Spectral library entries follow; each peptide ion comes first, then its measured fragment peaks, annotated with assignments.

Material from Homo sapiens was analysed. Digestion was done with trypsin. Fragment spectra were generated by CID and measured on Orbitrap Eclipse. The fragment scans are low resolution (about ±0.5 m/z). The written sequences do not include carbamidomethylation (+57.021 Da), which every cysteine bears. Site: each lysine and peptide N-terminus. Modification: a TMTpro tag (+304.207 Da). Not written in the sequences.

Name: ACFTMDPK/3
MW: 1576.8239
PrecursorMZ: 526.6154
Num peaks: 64
247.06 7
255.19 7
274.78 71 y2++
332.25 21 y3++
348.16 9
392.73 27 b4++
397.77 9 y4++
431.41 7
436.26 8
444.78 31
449.28 44 b5-H2O++
451.32 26 y1
452.44 10 y1 iso1
453.31 7
455.78 7
458.34 19 b5++
461.79 7
464.85 7
490.13 19
495.32 6
500.35 7
502.73 6
505.39 9
506.63 24
507.31 10
508.35 11 a2
510.74 12
513.05 9
514.53 18
515.91 87 b6++
517.41 25
520.53 7
535.30 6
536.33 10 b2
547.37 8
548.39 100 y2
549.44 18 y2 iso1
563.62 9
564.46 15 b7++
618.21 13
619.33 13
632.80 6
655.23 6
663.39 24 y3
664.63 8
683.37 14 b3
689.50 16
690.49 7
711.18 7
779.48 10
780.49 22
784.42 24 b4
890.50 11
891.49 25
892.51 19
893.54 13
894.52 23
895.51 23 y5
896.49 34
897.51 29
898.50 9
915.49 13 b5
1030.48 31 b6
1031.51 7 b6 iso1
Probability correct: 0.99

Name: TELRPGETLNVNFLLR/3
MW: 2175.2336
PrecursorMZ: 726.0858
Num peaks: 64
402.88 6 b4++
451.30 10 b5++
473.31 9
522.68 4
535.31 31 b2
536.30 6 b2 iso1
544.38 13 b7++
545.34 5
578.37 6
579.37 9
657.46 9
658.41 6
669.85 5
678.98 6
693.31 6
698.44 11
703.46 5
704.50 7
705.47 5
706.32 5
708.30 12 b10++
709.15 6
711.59 11
714.43 5
747.47 7
748.49 6
757.75 7
760.19 26
760.92 5
787.52 9 b4-NH3
788.53 5 b4-NH3 iso1
799.74 4
812.66 6
815.11 16 b12++
816.23 7
816.99 11
821.73 96 y14++
822.61 19
852.43 16
863.68 4
875.50 6 y7
880.05 4
888.67 17 b13++
889.49 4
936.65 5
945.19 22 b14++
946.17 7
972.84 9
988.71 5 y8
999.78 10
1000.61 5
1001.79 25 b15++
1002.71 8
1008.39 100
1009.18 68
1010.43 47
1011.28 56
1012.15 10
1022.97 9
1023.73 5
1024.86 5
1089.63 8 y9
1372.79 8 y12
1373.88 5 y12 iso1
Probability correct: 0.99

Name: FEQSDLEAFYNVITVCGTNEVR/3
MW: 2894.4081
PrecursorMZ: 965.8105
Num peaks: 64
451.32 4
517.27 3 y4
591.36 5
612.93 5
661.28 2
675.40 12 y6
676.38 5 y6 iso1
686.56 9 b9++
751.41 4
768.01 8
817.40 6 y7-H2O
818.41 4
825.21 5
835.38 53 y7
836.41 15
837.40 5
872.02 3 y15++
874.65 83 b12++
875.55 11
876.49 4
879.55 5
911.48 2 b5
916.66 3
922.63 3
931.19 34 b13++
932.11 6
934.48 9 y8
935.48 3 y8 iso1
939.74 3
941.57 5
945.96 3
948.60 3
972.78 8 b14-H2O++
981.76 5 b14++
1017.47 3 y9-H2O
1018.46 3
1022.29 100 b15-H2O++
1023.15 14
1024.57 3 b6
1031.17 4 b15++
1035.53 17 y9
1036.55 9 y9 iso1
1052.50 3
1065.81 4
1111.25 4 b16++
1130.53 3
1131.56 2
1132.65 2
1148.62 12 y10
1149.68 6 y10 iso1
1153.65 5 b7
1180.73 4
1181.71 2
1224.66 5 b8
1225.65 3 b8 iso1
1235.85 3
1311.92 7
1340.69 7
1361.51 8
1371.71 7 b9
1372.72 3 b9 iso1
1534.76 3 b10
1535.74 2 b10 iso1
1860.93 2 b13
Probability correct: 0.99